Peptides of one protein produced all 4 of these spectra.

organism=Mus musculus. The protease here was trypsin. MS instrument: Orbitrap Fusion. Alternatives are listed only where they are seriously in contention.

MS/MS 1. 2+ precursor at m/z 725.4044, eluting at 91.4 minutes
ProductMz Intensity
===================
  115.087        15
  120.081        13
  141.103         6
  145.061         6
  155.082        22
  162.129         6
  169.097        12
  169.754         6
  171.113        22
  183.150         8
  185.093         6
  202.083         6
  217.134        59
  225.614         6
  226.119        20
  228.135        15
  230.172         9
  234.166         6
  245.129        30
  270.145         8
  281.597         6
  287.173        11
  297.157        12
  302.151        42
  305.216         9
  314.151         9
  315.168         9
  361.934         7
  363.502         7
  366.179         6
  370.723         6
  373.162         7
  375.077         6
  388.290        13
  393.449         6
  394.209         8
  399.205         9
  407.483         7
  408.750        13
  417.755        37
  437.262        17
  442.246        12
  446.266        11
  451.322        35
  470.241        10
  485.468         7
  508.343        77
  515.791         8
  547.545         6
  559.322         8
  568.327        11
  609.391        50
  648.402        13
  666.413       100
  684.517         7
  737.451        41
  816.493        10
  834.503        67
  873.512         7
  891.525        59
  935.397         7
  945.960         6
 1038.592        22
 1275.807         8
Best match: LGGSPFGPAGTGK(tmtpro)
Posterior probability: 99%
Marked peaks:
- y1, 451.322
- y2, 508.343
- y3, 609.391
- y4, 666.413
- y5, 737.451
- y6, 834.503
- y6^2, 417.755
- y7, 891.525
- y7^2, 446.266
- y8, 1038.592
- y9^2, 568.327
- b2, 171.113
- b3, 228.135
- b4, 315.168
- y4-H2O, 648.402
- y6-H2O, 816.493
- y6-H2O^2, 408.750
- y7-H2O, 873.512
- y7-H2O^2, 437.262
- y9-H2O^2, 559.322
- b4-H2O, 297.157
- b5-H2O, 394.209
- a4, 287.173
- int(PA-CO), 141.103
- int(GS), 145.061
- int(GP), 155.082
- int(PA), 169.097
- int(SP), 185.093
- int(GGS), 202.083
- int(PF-CO), 217.134
- int(GPA), 226.119
- int(PF), 245.129
- int(PFG), 302.151
- int(PFGP), 399.205
- int(PFGPA), 470.241
- imm. F, 120.081
- cleaved tag, 305.216

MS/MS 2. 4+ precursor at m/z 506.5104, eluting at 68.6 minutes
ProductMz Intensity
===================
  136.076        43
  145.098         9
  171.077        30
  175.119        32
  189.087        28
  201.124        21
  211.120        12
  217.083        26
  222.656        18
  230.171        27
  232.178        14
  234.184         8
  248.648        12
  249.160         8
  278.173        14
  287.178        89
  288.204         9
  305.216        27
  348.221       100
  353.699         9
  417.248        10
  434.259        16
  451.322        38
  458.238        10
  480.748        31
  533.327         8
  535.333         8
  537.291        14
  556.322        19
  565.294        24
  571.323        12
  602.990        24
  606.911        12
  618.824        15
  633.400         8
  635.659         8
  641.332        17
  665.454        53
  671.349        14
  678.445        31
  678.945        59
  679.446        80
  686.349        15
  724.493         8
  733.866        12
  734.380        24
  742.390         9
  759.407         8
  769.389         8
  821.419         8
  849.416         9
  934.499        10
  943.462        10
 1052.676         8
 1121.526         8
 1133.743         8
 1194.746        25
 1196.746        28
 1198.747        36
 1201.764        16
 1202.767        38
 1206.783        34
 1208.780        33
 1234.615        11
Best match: TDIARTEYLSNADERLR
Posterior probability: 99%
Marked peaks:
- y1, 175.119
- y2, 288.204
- y3^2, 222.656
- y4^2, 287.178
- y6, 759.407
- y8^2, 480.748
- y9^2, 537.291
- y10^2, 618.824
- y12^2, 733.866
- y14^3, 565.294
- y15^3, 602.990
- y16^3, 641.332
- b2, 217.083
- y4-NH3, 556.322
- y4-H2O^2, 278.173
- y5-NH3, 671.349
- y6-NH3, 742.390
- y8-NH3, 943.462
- b7-H2O, 769.389
- a2, 189.087
- int(ARTE), 458.238
- imm. Y, 136.076

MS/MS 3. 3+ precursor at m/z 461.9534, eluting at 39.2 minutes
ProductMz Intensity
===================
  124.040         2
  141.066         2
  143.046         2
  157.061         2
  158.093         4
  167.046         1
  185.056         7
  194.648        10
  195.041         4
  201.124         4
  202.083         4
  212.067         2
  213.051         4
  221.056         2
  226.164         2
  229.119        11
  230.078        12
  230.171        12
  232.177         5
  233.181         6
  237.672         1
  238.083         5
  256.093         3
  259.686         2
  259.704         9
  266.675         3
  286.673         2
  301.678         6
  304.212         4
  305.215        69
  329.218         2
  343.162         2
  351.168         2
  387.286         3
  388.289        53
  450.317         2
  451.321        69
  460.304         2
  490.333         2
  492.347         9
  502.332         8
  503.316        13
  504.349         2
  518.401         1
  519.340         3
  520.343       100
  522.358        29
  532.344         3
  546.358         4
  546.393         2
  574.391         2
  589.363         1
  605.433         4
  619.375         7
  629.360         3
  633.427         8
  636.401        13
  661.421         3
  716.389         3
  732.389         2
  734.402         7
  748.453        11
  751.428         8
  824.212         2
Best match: SK(tmtpro)IDNAK(tmtpro)
Posterior probability: 98%
Marked peaks:
- y1, 451.321
- y1^2, 226.164
- y2, 522.358
- y3, 636.401
- y4, 751.428
- b2, 520.343
- b3, 633.427
- b4, 748.453
- y2-H2O, 504.349
- y3-NH3, 619.375
- y4-NH3, 734.402
- b2-H2O, 502.332
- b2-NH3, 503.316
- a2, 492.347
- a3, 605.433
- int(ID-CO), 201.124
- int(DN-CO), 202.083
- int(ID), 229.119
- int(DN), 230.078
- int(IDN), 343.162
- int(K(tmtpro)I-CO), 518.401
- int(K(tmtpro)I), 546.393
- int(K(tmtpro)ID), 661.421
- cleaved tag, 305.215

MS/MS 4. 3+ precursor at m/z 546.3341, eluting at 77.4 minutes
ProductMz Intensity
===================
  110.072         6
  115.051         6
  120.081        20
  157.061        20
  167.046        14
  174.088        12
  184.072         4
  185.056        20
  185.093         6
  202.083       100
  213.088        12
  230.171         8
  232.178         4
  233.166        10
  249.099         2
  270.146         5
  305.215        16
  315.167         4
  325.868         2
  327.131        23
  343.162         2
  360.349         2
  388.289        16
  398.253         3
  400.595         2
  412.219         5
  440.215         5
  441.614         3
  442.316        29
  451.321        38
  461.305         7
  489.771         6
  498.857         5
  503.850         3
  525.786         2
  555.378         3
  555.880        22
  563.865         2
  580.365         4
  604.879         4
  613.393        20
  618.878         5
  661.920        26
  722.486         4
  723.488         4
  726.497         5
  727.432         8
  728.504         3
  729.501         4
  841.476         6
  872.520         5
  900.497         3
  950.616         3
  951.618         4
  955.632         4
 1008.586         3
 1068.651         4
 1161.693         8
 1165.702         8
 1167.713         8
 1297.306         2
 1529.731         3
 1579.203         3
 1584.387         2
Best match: SNLPDNLK(tmtpro)K(tmtpro)
Posterior probability: 99%
Marked peaks:
- y1, 451.321
- y2^2, 442.316
- y3^2, 498.857
- y4^2, 555.880
- y5^2, 613.393
- y6^2, 661.920
- y6^3, 441.614
- b2, 202.083
- b3, 315.167
- b4, 412.219
- y5-NH3^2, 604.879
- b2-H2O, 184.072
- b2-NH3, 185.056
- a2, 174.088
- int(PD-CO), 185.093
- int(PD), 213.088
- int(PDN), 327.131
- int(DNL), 343.162
- int(NLPD), 440.215
- int(PDNLK(tmtpro)), 872.520
- cleaved tag, 305.215

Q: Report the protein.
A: Cytoplasmic dynein 1 heavy chain 1 (Dync1h1, Q9JHU4).